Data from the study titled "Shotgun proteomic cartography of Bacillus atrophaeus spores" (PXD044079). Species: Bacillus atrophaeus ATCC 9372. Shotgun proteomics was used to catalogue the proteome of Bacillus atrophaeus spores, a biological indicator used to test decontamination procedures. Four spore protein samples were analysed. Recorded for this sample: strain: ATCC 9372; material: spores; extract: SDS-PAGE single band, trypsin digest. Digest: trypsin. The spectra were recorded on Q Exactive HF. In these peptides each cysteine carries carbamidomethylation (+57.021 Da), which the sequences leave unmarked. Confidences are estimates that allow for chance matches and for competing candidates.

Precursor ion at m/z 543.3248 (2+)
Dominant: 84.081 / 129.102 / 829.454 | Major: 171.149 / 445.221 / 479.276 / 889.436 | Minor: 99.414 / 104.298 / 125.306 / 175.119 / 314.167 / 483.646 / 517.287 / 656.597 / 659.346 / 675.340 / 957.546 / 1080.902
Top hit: KKGIDIQGAR - 90%
PTMs: none
Chemical formula: C46H84N16O14
Monoisotopic mass: 1084.6353 Da
Error: -0.2 ppm
Backbone bonds with an ion: 4 of 9
Protein: Glutamate dehydrogenase (BATR1942_09360, A0ABM5LXZ8)
Position in protein: 214-223
Organism: Bacillus atrophaeus
Neutral mass: 1084.635 Da
Residues whose order the peaks leave open: G3-I4, D5-A9
Marked peaks:
84.081: imm K-NH3
829.454: y8
479.276: y9²⁺
659.346: y6
175.119: y1
957.546: y9